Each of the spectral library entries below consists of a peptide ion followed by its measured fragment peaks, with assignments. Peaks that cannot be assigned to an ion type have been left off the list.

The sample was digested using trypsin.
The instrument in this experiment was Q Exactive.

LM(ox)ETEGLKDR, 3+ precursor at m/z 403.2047
171.113	12	internal-GL
175.120	100	y_1
197.129	17	b_2-64
213.087	49	internal-ET-18
231.098	10	internal-ET
249.091	15	internal-M(ox)E-28
277.085	20	internal-M(ox)E
290.146	65	y_2
294.678	10	y_5^2
381.870	12	precursor-64^3
401.220	14	y_3-17
409.725	41	y_7^2
418.242	94	y_3
465.240	39	y_8-18^2
531.328	12	y_4
588.348	88	y_5
717.391	54	y_6
818.444	71	y_7
Confidence: secure, 99%

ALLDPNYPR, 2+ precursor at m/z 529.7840
157.134	49	a_2
175.119	13	y_1
185.129	28	b_2
199.180	6	internal-LL-28
201.123	6	internal-LD-28
213.087	4	internal-DP
227.177	3	internal-LL
229.119	4	internal-LD
272.173	3	y_2
323.669	6	y_5^2
549.282	4	y_4
646.332	100	y_5
761.355	15	y_6
874.443	7	y_7
Confidence: secure, 99%

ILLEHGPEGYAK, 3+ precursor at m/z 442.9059
110.071	51	imm H
129.102	88	y_1-18
130.086	31	y_1-17
136.076	56	imm Y
147.112	55	y_1
199.180	100	a_2
201.123	12	y_2-17
218.149	11	y_2
227.175	33	b_2
361.181	8	y_7^2
380.192	11	internal-LEH
429.707	52	y_8^2
550.768	9	y_10^2
607.317	9	y_11^2
721.348	40	y_7
858.412	10	y_8
Confidence: secure, 99%